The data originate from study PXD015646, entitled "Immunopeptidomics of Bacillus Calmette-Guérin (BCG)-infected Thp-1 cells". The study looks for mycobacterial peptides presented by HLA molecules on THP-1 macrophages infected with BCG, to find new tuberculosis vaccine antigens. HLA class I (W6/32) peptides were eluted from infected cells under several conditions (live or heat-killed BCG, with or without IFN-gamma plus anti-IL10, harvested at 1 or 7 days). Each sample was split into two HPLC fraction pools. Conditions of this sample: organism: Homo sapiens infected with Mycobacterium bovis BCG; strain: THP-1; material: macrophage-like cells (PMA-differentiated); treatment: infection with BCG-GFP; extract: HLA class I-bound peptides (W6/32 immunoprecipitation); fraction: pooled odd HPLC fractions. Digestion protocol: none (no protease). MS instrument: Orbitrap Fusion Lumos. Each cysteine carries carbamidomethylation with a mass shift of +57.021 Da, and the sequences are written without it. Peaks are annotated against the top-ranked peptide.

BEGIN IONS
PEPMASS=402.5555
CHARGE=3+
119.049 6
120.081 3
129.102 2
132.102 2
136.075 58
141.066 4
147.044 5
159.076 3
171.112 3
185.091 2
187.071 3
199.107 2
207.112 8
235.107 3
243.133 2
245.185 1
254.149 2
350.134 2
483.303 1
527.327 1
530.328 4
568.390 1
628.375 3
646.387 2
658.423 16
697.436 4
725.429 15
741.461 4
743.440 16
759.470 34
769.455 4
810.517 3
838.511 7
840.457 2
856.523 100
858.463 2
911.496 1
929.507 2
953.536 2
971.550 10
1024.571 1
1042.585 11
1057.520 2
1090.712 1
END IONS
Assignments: 132.102 [y1 +L], 530.328 [y4 +RLE], 658.423 [y5 +K], 759.470 [y6 +T], 856.523 [y7 +P], 971.550 [y8 +D], 1042.585 [y9 +A], 235.107 [b2 +YA], 350.134 [b3 +D], 243.133 [y2-H2O], 741.461 [y6-H2O], 838.511 [y7-H2O], 953.536 [y8-H2O], 1024.571 [y9-H2O], 1057.520 [b9-NH3], 207.112 [a2], 159.076 [internal-AD-CO], 171.112 [internal-PT-CO], 187.071 [internal-AD], 199.107 [internal-PT], 483.303 [internal-PTKR], 527.327 [internal-KRLE], 725.429 [internal-PTKRLE], 136.075 [imm. Y]
Candidate: YADPTKRLEL
Conf.: high
Monoisotopic mass: 1204.6452 Da; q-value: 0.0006; Protein: General transcription factor 3C polypeptide 5 (GTF3C5, Q9Y5Q8)